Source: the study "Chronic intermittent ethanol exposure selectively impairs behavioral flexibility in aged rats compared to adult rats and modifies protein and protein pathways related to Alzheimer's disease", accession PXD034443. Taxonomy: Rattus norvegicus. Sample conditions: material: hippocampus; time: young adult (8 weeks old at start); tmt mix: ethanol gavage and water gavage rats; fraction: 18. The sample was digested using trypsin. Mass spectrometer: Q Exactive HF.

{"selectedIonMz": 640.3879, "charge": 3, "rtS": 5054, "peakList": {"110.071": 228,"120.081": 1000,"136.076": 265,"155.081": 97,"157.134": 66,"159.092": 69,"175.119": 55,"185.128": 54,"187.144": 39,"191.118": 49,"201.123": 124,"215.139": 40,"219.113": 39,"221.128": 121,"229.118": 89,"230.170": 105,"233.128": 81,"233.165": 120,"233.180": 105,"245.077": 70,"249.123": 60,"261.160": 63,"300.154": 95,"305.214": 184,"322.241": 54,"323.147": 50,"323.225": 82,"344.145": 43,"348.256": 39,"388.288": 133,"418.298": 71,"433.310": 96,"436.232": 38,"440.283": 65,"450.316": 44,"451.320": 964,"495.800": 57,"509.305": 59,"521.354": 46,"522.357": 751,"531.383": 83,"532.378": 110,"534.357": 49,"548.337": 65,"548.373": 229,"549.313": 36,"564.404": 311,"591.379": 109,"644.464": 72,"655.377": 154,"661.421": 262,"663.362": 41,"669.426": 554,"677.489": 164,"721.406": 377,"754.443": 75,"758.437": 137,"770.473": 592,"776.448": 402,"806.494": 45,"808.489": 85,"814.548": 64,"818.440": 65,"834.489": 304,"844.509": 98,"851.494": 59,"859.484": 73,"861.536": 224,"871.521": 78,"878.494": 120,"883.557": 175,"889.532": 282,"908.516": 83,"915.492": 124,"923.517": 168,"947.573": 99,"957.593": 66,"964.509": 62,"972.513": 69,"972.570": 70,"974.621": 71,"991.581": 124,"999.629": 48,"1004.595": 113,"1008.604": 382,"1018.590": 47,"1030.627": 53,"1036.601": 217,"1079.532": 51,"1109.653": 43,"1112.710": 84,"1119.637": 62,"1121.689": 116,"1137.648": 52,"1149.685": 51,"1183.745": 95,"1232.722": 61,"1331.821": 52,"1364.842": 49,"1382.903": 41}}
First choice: K[TMTpro]VEDLFLTFAK[TMTpro]
Reliability: good, 95%
Not ruled out: [TMTpro]-KVEDLFLTFAK[TMTpro] (speculative, 5%)
Elemental formula: C79[13C]14H149N15[15N]4O23
Calculated monoisotopic mass: 1918.1425 Da
Measured neutral mass: 1918.142 Da
Stretches of unproven order: K1-V2
Assignments for the first candidate: 120.081 is immonium F, 187.144 is int LT-CO, 191.118 is int FA-CO, 201.123 is int VE-CO, 215.139 is int LT, 219.113 is int FA, 221.128 is int TF-CO, 229.118 is int VE, 233.165 is int LF-CO, 245.077 is int ED, 249.123 is int TF, 261.160 is int LF, 305.214 is intact tag, 344.145 is int VED, 433.310 is y1-H2O, 451.320 is y1, 522.357 is y2, 532.378 is b2, 661.421 is b3, 669.426 is y3, 758.437 is b4-H2O, 770.473 is y4, 776.448 is b4, 861.536 is a5, 871.521 is b5-H2O, 883.557 is y5, 889.532 is b5, 1008.604 is a6, 1018.590 is b6-H2O, 1030.627 is y6, 1036.601 is b6, 1121.689 is a7, 1149.685 is b7, 1232.722 is b8-H2O